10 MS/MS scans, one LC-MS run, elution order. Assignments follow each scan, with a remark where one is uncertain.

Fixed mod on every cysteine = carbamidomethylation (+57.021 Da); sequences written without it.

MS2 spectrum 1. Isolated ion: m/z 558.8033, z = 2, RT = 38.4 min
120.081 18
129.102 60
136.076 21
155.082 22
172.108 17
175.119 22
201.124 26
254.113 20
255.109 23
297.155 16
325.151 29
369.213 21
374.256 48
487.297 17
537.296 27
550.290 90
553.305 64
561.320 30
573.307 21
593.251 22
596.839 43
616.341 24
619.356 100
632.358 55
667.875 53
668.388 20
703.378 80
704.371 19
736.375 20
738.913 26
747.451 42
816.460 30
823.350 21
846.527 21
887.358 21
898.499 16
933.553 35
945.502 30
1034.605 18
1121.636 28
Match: [Carbamyl]-KELSEIAQR, 70%; K[Carbamyl]ELSEIAQR, 20%
Positional isomers that this scan does not fully resolve.
Measured neutral mass: 1115.592 Da
What each peak is, assuming the first: 172.108 [b1]; 175.119 [y1]; 487.297 [y4]; 550.290 [precursor-NH3 2+]; 616.341 [y5]; 703.378 [y6]; 816.460 [y7]; 945.502 [y8]

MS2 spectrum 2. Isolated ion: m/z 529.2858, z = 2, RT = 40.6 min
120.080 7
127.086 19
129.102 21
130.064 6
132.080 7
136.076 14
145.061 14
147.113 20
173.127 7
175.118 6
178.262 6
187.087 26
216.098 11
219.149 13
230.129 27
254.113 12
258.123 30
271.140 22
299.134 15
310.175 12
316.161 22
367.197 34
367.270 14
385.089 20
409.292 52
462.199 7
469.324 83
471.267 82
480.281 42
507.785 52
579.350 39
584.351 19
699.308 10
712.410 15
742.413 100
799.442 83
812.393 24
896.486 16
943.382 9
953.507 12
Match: SGK[Carbamyl]YVLGYK, 90%
PTMs: carbamylation on K3; Calculated mass: 1056.5604 Da; Backbone bonds with an ion: 7 of 8; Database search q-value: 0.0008; Measured neutral mass: 1056.557 Da
What each peak is: 129.102 [y1-H2O]; 136.076 [Y immonium]; 145.061 [b2]; 147.113 [y1]; 299.134 [b3-NH3]; 310.175 [y2]; 316.161 [b3]; 367.197 [y3]; 462.199 [b4-NH3]; 480.281 [y4]; 579.350 [y5]; 742.413 [y6]; 896.486 [y7-NH3]; 953.507 [y8-NH3]

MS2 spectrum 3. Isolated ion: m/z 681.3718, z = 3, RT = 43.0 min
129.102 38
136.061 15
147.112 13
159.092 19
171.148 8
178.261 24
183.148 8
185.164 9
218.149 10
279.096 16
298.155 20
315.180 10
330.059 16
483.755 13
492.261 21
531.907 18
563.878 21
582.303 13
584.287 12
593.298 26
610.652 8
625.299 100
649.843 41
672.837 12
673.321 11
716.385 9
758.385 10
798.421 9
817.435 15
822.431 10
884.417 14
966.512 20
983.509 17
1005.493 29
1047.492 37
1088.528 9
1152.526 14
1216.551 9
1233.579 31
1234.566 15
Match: VLWKFDGKTPATLGHNTR selected as M+1, 60%; other, 40%
Measured neutral mass: 2041.094 Da (M+1 peak)
What each peak is: 159.092 [W immonium]; 185.164 [a2]; 483.755 [y9 2+]; 584.287 [y5]; 798.421 [y7]; 817.435 [b15-H2O 2+]; 966.512 [y9]

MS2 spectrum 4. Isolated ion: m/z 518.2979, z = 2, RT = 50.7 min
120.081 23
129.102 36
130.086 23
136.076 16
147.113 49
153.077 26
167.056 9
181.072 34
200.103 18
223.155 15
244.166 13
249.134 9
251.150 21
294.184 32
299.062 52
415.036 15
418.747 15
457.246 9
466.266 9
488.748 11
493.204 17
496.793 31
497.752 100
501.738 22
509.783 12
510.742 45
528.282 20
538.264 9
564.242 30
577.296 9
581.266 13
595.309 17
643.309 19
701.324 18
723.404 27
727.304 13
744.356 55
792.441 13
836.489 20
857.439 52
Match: [Carbamyl]-GVLKEYGVK, 80%; other, 20%
Measured neutral mass: 1034.581 Da
What each peak is: 129.102 [y1-H2O]; 130.086 [y1-NH3]; 136.076 [Y immonium]; 147.113 [y1]; 200.103 [b2]; 418.747 [y7 2+]; 466.266 [y4]; 509.783 [precursor-NH3 2+]; 577.296 [y5-H2O]; 595.309 [y5]; 723.404 [y6]; 836.489 [y7]

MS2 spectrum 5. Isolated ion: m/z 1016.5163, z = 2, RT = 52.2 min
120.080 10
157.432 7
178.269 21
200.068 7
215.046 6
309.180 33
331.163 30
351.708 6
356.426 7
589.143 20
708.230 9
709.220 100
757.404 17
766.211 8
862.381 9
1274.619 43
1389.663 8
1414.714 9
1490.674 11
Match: LGIEKTDPTTLTDDEINR selected as M+1, 60%; other, 40%
Measured neutral mass: 2031.018 Da (M+1 peak)
What each peak is: 757.404 [b7]; 862.381 [y7]; 1274.619 [y11]; 1389.663 [y12]; 1490.674 [y13]

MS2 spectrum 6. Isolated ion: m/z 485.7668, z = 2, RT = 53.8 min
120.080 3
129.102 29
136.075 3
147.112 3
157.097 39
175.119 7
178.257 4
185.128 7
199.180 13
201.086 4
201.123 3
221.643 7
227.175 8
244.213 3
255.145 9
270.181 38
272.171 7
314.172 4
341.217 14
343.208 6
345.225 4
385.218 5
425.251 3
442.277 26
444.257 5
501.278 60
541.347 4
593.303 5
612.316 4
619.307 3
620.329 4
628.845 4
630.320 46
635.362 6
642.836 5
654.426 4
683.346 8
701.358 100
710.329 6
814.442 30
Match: [Carbamyl]-LIAEGTAPR, 85%; other, 15%
PTMs: carbamylation on the N-terminus; Calculated mass: 969.5243 Da; Backbone bonds with an ion: 8 of 8; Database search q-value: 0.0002; Measured neutral mass: 969.519 Da
What each peak is: 129.102 [a1]; 157.097 [b1]; 175.119 [y1]; 185.128 [internal IA]; 201.086 [internal AE]; 255.145 [y2-NH3]; 270.181 [b2]; 272.171 [y2]; 314.172 [internal IAE]; 341.217 [b3]; 343.208 [y3]; 444.257 [y4]; 501.278 [y5]; 612.316 [y6-H2O]; 630.320 [y6]; 683.346 [y7-H2O]; 701.358 [y7]; 814.442 [y8]

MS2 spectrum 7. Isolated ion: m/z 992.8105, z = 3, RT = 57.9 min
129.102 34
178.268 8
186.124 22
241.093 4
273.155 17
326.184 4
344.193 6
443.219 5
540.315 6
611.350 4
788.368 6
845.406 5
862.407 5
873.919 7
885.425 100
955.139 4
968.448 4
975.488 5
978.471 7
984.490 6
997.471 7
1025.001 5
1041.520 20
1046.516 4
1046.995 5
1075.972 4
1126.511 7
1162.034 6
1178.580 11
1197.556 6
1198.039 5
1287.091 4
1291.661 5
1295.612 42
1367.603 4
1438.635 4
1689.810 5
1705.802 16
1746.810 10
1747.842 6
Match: [Carbamyl]-ASGKPVAATMCIGPEGDLHGVPPGECAVR, 30%; ASGK[Carbamyl]PVAATMCIGPEGDLHGVPPGECAVR, 5%; other, 65%
Positional isomers that this scan does not fully resolve.
Measured neutral mass: 2975.410 Da
What each peak is, assuming the first: 186.124 [internal GK]; 241.093 [b3-H2O]; 273.155 [internal SGK]; 443.219 [y8 2+]; 788.368 [y7]; 845.406 [y16 2+]; 873.919 [y17 2+]; 885.425 [y8]; 968.448 [b19 2+]; 984.490 [y9]; 1041.520 [y10]; 1046.516 [b21 2+]; 1075.972 [y20 2+]; 1126.511 [y21 2+]; 1162.034 [y22 2+]; 1178.580 [y11]; 1197.556 [y23 2+]; 1287.091 [y25-NH3 2+]; 1291.661 [y12]; 1295.612 [y25 2+]; 1689.810 [y16]; 1746.810 [y17]

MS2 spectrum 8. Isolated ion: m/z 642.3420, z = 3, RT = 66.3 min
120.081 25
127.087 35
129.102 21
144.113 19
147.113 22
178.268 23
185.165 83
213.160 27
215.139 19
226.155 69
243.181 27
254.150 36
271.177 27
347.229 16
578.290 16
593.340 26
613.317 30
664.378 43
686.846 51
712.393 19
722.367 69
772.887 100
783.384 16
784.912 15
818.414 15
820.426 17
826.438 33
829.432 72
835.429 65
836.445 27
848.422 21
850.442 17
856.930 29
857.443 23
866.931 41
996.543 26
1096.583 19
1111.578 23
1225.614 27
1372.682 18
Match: VITEEEKNFK[Carbamyl]AFASLR, 30%; [Carbamyl]-VITEEEKNFKAFASLR, 5%; other, 65%
Positional isomers that this scan does not fully resolve.
Measured neutral mass: 1924.004 Da
What each peak is, assuming the first: 120.081 [F immonium]; 185.165 [a2]; 213.160 [b2]; 271.177 [y2-NH3]; 593.340 [y5]; 664.378 [y6]; 829.432 [b7]; 848.422 [y14-NH3 2+]; 856.930 [y14 2+]; 1096.583 [y9]

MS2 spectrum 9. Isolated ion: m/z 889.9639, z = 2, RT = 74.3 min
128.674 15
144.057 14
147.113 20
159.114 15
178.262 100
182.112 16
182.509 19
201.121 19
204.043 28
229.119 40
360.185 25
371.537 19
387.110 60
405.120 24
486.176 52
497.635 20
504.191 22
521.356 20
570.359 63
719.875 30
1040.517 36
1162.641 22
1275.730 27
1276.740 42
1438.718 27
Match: [Carbamyl]-CNSVLTYNLTPVVQK, 40%; other, 60%
Measured neutral mass: 1777.913 Da
What each peak is: 147.113 [y1]; 204.043 [b1]; 387.110 [b3-H2O]; 405.120 [b3]; 486.176 [b4-H2O]; 504.191 [b4]; 570.359 [y5]; 1162.641 [y10]; 1275.730 [y11]

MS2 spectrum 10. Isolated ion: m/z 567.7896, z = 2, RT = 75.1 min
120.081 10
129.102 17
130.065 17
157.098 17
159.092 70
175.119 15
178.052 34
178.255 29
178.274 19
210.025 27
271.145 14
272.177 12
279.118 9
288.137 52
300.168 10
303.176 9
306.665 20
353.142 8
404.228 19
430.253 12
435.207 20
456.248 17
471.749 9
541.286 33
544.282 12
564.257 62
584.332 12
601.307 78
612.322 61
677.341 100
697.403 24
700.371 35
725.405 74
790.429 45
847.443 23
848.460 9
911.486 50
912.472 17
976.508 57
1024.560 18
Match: [Carbamyl]-IMFVGGPNTR, 85%; other, 15%
PTMs: carbamylation on the N-terminus; Calculated mass: 1133.5652 Da; Backbone bonds with an ion: 6 of 9; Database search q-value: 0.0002; Measured neutral mass: 1133.565 Da
What each peak is: 120.081 [F immonium]; 129.102 [a1]; 157.098 [b1]; 175.119 [y1]; 288.137 [b2]; 435.207 [b3]; 544.282 [y5]; 601.307 [y6]; 700.371 [y7]; 847.443 [y8]

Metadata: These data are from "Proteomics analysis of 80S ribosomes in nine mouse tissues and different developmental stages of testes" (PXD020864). Taxon: Mus musculus. 80S monosomes isolated; proteins extracted in urea buffer, trypsin digested, desalted on tC18 Sep-Pak; nanoLC (Easy-nLC 1200, PepMap C18 trap and 25 cm analytical column) coupled to Orbitrap Fusion Lumos. The digestion used trypsin. Precursors were fragmented using HCD; instrument: Orbitrap Fusion Lumos.